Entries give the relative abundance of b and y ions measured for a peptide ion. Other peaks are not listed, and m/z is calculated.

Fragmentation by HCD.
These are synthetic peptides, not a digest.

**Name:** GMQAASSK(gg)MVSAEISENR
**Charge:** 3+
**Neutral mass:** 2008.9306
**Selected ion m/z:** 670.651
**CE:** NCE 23
m/z (Th),Abund,label
175.119,1000,y1
189.069,1500,b2
289.162,1200,y2
317.128,2600,b3
374.185,500,y6++
388.165,2200,b4
418.204,2600,y3
459.202,1801,b5
505.237,7700,y4
553.260,600,b10++
568.274,900,y10++
618.321,5498,y5
632.295,700,b12++
689.343,900,y11++
747.363,5098,y6
776.375,2300,y13++
811.894,2100,y14++
818.400,3999,y7
847.412,1600,y15++
875.404,1000,b8
905.432,10000,y8
911.442,1899,y16++
1004.501,2000,y9
1006.444,1899,b9
1135.541,1000,y10

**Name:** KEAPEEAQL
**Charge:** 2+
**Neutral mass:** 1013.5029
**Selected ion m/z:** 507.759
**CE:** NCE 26
m/z (Th),Abund,label
132.102,3799,y1
258.145,300,b2
260.160,1700,y2
278.142,200,b5++
329.182,3401,b3
331.198,500,y3
342.664,2000,b6++
378.182,3401,b7++
426.235,200,b4
442.211,800,b8++
460.240,100,y4
555.277,2400,b5
684.320,10000,b6
686.336,1700,y6
755.357,7500,b7
757.373,300,y7
883.416,6899,b8

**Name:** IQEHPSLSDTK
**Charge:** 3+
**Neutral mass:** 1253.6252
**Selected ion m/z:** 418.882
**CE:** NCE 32
m/z (Th),Abund,label
147.113,2700,y1
242.150,800,b2
248.160,10000,y2
346.672,100,b6++
363.187,600,y3
371.193,300,b3
374.198,600,y7++
442.727,900,y8++
450.219,1600,y4
504.243,200,b9++
508.251,500,b4
571.278,200,y10++
650.336,2200,y6
692.336,300,b6
747.388,7700,y7
805.420,100,b7
884.447,700,y8

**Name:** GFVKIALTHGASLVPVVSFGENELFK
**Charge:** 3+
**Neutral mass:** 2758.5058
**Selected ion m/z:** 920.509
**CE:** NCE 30
m/z (Th),Abund,label
147.113,800,y1
205.097,1200,b2
294.181,700,y2
304.166,1100,b3
407.265,300,y3
432.261,400,b4
484.290,700,b9++
512.801,1000,b10++
536.308,200,y4
545.345,700,b5
548.319,2100,b11++
591.835,4800,b12++
616.382,1000,b6
648.377,3501,b13++
650.351,800,y5
683.356,2600,y12++
697.911,3201,b14++
729.466,200,b7
746.438,600,b15++
795.972,600,b16++
836.415,2200,y7
983.483,1500,y8
1070.515,4299,y9
1095.631,300,b11
1164.634,500,y22++
1169.584,3601,y10
1268.652,1000,y11
1295.747,1000,b13
1365.705,10000,y12
1394.815,3201,b14
1464.773,900,y13

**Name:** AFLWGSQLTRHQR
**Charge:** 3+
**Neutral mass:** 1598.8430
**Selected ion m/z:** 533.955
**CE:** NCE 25
m/z (Th),Abund,label
219.113,2700,b2
332.197,800,b3
513.284,400,y8++
518.276,200,b4
541.794,5498,y9++
634.834,10000,y10++
691.376,7100,y11++
764.910,200,y12++

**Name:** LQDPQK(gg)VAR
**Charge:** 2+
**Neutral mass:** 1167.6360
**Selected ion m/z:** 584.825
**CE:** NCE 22
m/z (Th),Abund,label
175.119,600,y1
242.150,5200,b2
246.156,700,y2
345.224,600,y3
357.177,4299,b3
406.741,1801,y6++
464.254,1600,y7++
528.283,1300,y8++
587.362,400,y4
715.421,300,y5
812.474,6299,y6
824.426,400,b6
923.495,700,b7
927.501,10000,y7
994.532,500,b8

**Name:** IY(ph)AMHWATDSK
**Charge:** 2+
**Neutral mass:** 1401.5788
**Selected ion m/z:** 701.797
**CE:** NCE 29
m/z (Th),Abund,label
147.113,2200,y1
234.145,10000,y2
349.172,1100,y3
357.121,4099,b2
422.701,700,y7++
428.158,4900,b3
450.219,2300,y4
521.257,2700,y5
523.740,1400,y9++
559.199,1700,b4
585.228,900,b9++
628.744,800,b10++
645.255,4800,y10++
696.258,3899,b5
707.336,4600,y6
844.395,4500,y7
882.337,2500,b6
953.374,2500,b7
975.435,1899,y8
1046.472,5801,y9
1169.449,8301,b9
1256.481,1000,b10
1289.502,1100,y10

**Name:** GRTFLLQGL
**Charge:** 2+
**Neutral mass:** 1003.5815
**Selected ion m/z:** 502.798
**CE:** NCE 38
m/z (Th),Abund,label
132.102,3899,y1
189.123,3401,y2
214.130,500,b2
288.169,100,b5++
315.178,400,b3
317.182,300,y3
462.246,2300,b4
575.330,10000,b5
688.414,5498,b6
816.473,2400,b7
873.494,1200,b8

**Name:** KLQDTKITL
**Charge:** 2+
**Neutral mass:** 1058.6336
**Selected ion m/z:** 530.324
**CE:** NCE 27
m/z (Th),Abund,label
132.102,1100,y1
233.150,10000,y2
242.186,1600,b2
346.234,600,y3
357.711,300,b6++
370.245,1000,b3
414.253,2000,b7++
464.777,5801,b8++
466.277,300,y8++
485.272,2500,b4
575.376,1899,y5
586.320,2600,b5
690.403,1400,y6
714.414,4500,b6
818.462,3101,y7
827.499,7300,b7
928.546,400,b8
931.546,3601,y8

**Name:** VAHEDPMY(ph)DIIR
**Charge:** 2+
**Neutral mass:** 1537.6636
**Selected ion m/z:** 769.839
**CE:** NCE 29
m/z (Th),Abund,label
175.119,1700,y1
288.203,400,y2
308.172,3999,b3
401.287,1200,y3
437.214,2200,b4
552.241,5000,b5
684.786,8501,y10++
720.305,1899,y11++
987.437,10000,y7
1102.464,4800,y8
1138.391,400,b9
1231.506,2100,y9
1251.475,400,b10